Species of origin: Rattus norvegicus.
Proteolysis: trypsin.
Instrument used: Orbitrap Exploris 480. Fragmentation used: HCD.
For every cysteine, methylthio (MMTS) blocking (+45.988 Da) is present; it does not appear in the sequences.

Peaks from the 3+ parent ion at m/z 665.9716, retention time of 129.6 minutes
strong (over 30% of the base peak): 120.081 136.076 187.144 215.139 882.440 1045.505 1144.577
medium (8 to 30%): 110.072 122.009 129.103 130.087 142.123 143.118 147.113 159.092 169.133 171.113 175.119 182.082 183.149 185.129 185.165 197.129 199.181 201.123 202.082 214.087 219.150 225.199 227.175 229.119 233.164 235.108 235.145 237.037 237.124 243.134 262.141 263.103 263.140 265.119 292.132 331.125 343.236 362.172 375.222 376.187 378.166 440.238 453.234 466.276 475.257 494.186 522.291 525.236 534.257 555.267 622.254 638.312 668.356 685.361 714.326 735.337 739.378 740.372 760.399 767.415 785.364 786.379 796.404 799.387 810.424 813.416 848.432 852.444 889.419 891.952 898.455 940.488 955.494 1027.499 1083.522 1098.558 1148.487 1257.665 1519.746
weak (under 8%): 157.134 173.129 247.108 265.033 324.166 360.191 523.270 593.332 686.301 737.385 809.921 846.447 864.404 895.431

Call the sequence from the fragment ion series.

The precursor m/z of 665.9716 at charge 3+ translates to a neutral mass of 1994.893 Da.

y series from the C-terminal end, starting value H2O + H+ (19.018):
y1 147.113: +128.095 = K
y2 262.141: +115.028 = D
y3 375.222: +113.081 = L/I
y4 522.291: +147.069 = F
y5 685.361: +163.070 = Y
y6 813.416: +128.055 = Q
y? 1148.487: +335.071 = possibly C(+45.99) + W
Whole peptide (MH+) minus the last y ion: 847.41 = an unresolved gap

Starting from a proton (1.007), the b series reads from the N-terminus:
b2 202.082: +201.075 = possibly N + S
b3 331.125: +129.043 = E
b4 494.186: +163.061 = Y
b5 622.254: +128.068 = Q
b6 735.337: +113.083 = L/I
b7 848.432: +113.095 = L/I

Combined: <gap 201.075>EYQLL<gap 335.071>QYFLDK. These steps give only the mass of each gap. Each L may be isoleucine.

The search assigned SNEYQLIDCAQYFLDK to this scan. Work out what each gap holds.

Gap 201.075 -> SN (201.075)
Gap 335.071 -> DC[+45.9877]A (335.061)
Peptide mass: 1994.875 Da (calculated).

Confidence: 0.99
Annotated peaks: 136.076 = imm(Y) | 120.081 = imm(F) | 1148.487 = y(9) | 129.103 = y(1)-18 | 376.187 = internal FLD | 735.337 = b(6) | 147.113 = y(1) | 685.361 = y(5) | 813.416 = y(6) | 522.291 = y(4) | 534.257 = internal EYQL | 622.254 = b(5) | 130.087 = y(1)-17 | 796.404 = y(6)-17 | 375.222 = y(3) | 848.432 = b(7) | 262.141 = y(2) | 331.125 = b(3) | 202.082 = b(2) | 494.186 = b(4)
Likely interfering peptide: ITYVDFLVYDVLDQHR (3+), giving 175.119 = y(1) | 215.139 = b(2) | 440.238 = y(3) | 555.267 = y(4) | 767.415 = y(6) | 882.440 = y(7) | 1045.505 = y(8) | 1144.577 = y(9) | 1257.665 = y(10)